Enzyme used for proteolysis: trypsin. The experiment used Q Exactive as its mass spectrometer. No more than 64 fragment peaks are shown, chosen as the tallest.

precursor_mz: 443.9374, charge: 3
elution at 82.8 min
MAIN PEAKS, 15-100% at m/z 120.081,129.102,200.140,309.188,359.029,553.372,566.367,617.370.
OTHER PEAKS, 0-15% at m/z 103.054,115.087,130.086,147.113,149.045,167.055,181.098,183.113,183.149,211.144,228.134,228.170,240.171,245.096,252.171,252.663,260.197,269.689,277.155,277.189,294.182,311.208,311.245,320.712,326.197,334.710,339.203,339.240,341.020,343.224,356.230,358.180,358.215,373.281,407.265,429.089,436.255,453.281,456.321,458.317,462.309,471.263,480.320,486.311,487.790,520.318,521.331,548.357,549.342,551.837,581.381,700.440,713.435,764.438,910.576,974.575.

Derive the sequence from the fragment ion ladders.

The neutral mass of the precursor (m/z 443.9374, 3+) is 1328.790 Da.

In the y series, reading runs from the C-terminus and begins at water plus a proton (19.018):
y1 147.113: +128.095 = K
y2 260.197: +113.084 = L/I
y3 373.281: +113.084 = L/I
y4 520.318: +147.037 = M(+15.99)
y5 617.370: +97.052 = P
y6 764.438: +147.068 = F
y8 974.575: +210.137 = a gap that may be L/I + P (this step gives no order)
End of the y ladder to MH+: 355.22 = an open gap

With a proton (1.007) as the starting point, the b ladder from the N-terminus reads:
b2 228.134: +227.127 = a gap that may be A + R, or L/I + N, or Q + V (this step gives no order)
b3 356.230: +128.096 = K
b4 453.281: +97.051 = P
b5 566.367: +113.086 = L/I
b6 713.435: +147.068 = F

These steps get as far as <227.127>KPLFPM[+15.9949]LLK, leaving the gaps open. L is written for L/I.

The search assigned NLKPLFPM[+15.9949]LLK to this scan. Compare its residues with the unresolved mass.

227.127 = NL (calculated 227.127)
The peptide's calculated mass is 1328.789 Da.

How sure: high
Identified fragments:
120.081	F immonium
617.370	y5
566.367	b5
553.372	y5-64
309.188	y5(2+)
129.102	y1-18
200.140	a2
358.180	PM[+15.9949]L internal
245.096	PM[+15.9949] internal
339.203	b3-17
147.113	y1
277.189	y5-64(2+)
713.435	b6
228.134	b2
471.263	PM[+15.9949]LL internal
373.281	y3
211.144	PL internal
339.240	LKP internal
520.318	y4
183.149	PL-28 internal
486.311	KPLF internal
130.086	y1-17
549.342	b5-17
260.197	y2
764.438	y6
456.321	y4-64
974.575	y8
436.255	b4-17
487.790	y8(2+)
548.357	b5-18
358.215	PLF internal
551.837	y9(2+)
356.230	b3
700.440	y6-64
910.576	y8-64
453.281	b4